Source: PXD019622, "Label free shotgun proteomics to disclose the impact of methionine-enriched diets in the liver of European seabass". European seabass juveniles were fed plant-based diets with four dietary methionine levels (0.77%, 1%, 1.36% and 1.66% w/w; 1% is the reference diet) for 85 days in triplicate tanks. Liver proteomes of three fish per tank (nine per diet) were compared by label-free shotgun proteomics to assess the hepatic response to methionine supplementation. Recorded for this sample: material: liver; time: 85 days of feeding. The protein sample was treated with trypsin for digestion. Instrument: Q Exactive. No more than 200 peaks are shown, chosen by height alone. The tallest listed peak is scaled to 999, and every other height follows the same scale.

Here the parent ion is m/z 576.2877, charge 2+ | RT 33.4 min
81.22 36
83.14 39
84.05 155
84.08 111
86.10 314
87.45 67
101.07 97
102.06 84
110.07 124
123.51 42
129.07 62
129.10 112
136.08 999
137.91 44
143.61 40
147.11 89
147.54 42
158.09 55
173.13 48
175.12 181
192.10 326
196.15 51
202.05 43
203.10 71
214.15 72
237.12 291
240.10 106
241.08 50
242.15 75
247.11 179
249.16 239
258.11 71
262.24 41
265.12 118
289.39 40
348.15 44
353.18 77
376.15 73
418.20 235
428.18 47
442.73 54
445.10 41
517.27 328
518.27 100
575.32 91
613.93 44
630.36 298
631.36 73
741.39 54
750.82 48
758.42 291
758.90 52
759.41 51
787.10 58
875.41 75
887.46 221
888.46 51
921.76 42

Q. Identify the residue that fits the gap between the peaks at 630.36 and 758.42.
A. A gap of 128.06 fits glutamine (Q), residue mass 128.06.

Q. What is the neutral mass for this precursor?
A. 1150.561 Da, the result of (m/z minus 1.00728) times 2.

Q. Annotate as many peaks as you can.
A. y1 at 175.12, y3 at 418.20, y4 at 517.27, y5 at 630.36, y6 at 758.42, y7 at 887.46, b2 at 265.12, y1-NH3 at 158.09, y6-NH3 at 741.39, b2-H2O at 247.11, b3-H2O at 376.15, a2 at 237.12, int. QL-CO at 214.15, int. EQ-H2O at 240.10, int. QL at 242.15, int. EQ at 258.11, imm. E-H2O at 84.05, imm. L/I at 86.10, imm. Q at 101.07, imm. E at 102.06, imm. Y at 136.08, y4 iso1 at 518.27, y5 iso1 at 631.36, y7 iso1 at 888.46

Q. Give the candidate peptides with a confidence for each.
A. YTEQLVNER
Certainty: very strong, 99%